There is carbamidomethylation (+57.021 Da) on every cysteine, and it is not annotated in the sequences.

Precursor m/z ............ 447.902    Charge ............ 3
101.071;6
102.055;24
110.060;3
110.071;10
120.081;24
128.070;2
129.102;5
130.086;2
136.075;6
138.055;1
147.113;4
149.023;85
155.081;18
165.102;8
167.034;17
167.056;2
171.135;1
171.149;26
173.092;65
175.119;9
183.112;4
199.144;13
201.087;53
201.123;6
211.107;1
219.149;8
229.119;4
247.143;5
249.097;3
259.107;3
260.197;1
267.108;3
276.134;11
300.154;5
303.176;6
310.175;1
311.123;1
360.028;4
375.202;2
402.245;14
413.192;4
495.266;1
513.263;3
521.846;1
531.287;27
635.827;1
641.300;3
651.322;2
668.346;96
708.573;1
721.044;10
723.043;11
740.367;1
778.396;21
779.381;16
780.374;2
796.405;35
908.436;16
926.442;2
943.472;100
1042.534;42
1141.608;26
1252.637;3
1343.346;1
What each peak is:
- 175.12: y1
- 303.18: y2
- 402.25: y3
- 531.29: y4
- 668.35: y5
- 796.41: y6
- 943.47: y7
- 1042.53: y8
- 1141.61: y9
- 635.83: y10²⁺
- 201.09: b2
- 300.15: b3
- 651.32: y5-NH3
- 778.40: y6-H2O
- 779.38: y6-NH3
- 926.44: y7-NH3
- 513.26: y8-NH3²⁺
- 1252.64: y10-H2O
- 173.09: a2
- 171.15: VV-CO internal
- 199.14: VV internal
- 201.12: EV-CO internal
- 211.11: EV-H2O internal
- 219.15: VF-CO internal
- 229.12: EV internal
- 247.14: VF internal
- 249.10: HE-H2O internal
- 267.11: HE internal
- 276.13: FQ internal
- 375.20: VFQ internal
- 413.19: FQH internal
- 101.07: immonium Q
- 102.06: immonium E
- 110.07: immonium H
- 120.08: immonium F
Likeliest peptide: AEVVFQHEVQR [near certain]
Modified residues: none
Molecular formula: C59H92N18O18
Bonds covered: 10 of 10
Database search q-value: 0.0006
Neutral mass: 1340.684 Da

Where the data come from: Taxonomy: Paramecium tetraurelia. Digest: trypsin. The spectra were recorded on timsTOF Pro 2.